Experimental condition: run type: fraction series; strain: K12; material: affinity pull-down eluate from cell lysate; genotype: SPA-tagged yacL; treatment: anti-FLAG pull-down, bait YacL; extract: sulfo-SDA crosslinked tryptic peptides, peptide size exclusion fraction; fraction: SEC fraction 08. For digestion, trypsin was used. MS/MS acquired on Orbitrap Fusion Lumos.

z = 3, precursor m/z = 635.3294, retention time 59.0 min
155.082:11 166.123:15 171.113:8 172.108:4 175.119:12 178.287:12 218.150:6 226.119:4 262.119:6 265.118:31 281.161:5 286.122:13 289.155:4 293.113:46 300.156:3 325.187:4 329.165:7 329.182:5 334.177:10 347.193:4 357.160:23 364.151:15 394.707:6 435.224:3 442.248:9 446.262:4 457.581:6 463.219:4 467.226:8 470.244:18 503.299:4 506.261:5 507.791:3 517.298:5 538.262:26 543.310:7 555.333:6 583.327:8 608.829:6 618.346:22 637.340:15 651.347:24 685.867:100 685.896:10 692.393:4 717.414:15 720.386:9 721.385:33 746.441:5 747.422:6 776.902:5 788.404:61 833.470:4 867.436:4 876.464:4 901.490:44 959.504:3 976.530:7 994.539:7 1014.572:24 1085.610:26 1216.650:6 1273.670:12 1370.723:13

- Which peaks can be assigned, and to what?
  - 175.119: y1
- 467.226: y3
- 538.262: y4
- 651.347: y5
- 788.404: y6
- 394.707: y6++
- 901.490: y7
- 1014.572: y8
- 507.791: y8++
- 1085.610: y9
- 543.310: y9++
- 1216.650: y10
- 608.829: y10++
- 1273.670: y11
- 637.340: y11++
- 1370.723: y12
- 685.867: y12++
- 721.385: y13++
- 867.436: y15++
- 171.113: b2
- 334.177: b3
- 463.219: b4
- 776.902: y14-H2O++
- 435.224: a4
- 155.082: PG internal
- 226.119: APG internal
- 265.118: YE-CO internal
- 286.122: PGM internal
- 293.113: YE internal
- 357.160: APGM internal
- 364.151: YEA internal
- 470.244: PGMAL internal
- 583.327: PGMALL internal

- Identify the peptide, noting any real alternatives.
  GIYEAPGMALLHIAYER
Est. probability: 0.99
Alternatives: -

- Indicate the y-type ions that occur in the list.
  y1, y3, y4, y5, y6, y7, y8, y9, y10, y11, y12, y13 and y15.

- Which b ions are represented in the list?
  b2, b3 and b4.

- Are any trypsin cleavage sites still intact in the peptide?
  None present.